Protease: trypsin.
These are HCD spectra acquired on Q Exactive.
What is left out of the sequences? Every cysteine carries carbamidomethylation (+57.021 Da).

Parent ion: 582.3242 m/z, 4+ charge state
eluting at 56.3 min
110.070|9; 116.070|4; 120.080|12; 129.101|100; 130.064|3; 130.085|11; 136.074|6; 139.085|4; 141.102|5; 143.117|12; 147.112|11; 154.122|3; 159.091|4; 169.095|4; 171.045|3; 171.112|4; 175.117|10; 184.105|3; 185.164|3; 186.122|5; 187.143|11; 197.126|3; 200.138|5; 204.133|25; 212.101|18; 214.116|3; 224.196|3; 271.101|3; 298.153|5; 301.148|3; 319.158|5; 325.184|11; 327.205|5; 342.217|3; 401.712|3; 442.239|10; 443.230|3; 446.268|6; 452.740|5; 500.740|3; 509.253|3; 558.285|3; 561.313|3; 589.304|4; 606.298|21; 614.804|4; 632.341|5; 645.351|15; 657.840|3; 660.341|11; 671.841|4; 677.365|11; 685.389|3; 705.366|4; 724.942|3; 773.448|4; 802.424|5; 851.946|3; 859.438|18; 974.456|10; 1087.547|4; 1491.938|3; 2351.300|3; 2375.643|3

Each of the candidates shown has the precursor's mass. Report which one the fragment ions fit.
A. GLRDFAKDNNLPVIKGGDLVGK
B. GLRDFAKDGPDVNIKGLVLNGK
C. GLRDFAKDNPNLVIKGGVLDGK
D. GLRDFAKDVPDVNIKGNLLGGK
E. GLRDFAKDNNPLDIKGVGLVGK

C.

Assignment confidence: 0.99
Assigned peaks: {"120.080": "imm(F)", "129.101": "y1-H2O", "130.085": "y1-NH3", "143.117": "a2", "147.112": "y1", "171.112": "b2", "186.122": "y2-H2O", "204.133": "y2", "214.116": "GGV internal", "301.148": "y3-H2O", "319.158": "y3", "325.184": "PNL internal", "442.239": "b4", "443.230": "b8-H2O^2", "500.740": "b9-NH3^2", "509.253": "b9^2", "561.313": "b15^3", "589.304": "b5", "614.804": "b11^2", "632.341": "b18^3", "645.351": "y7", "660.341": "b6", "773.448": "y8"}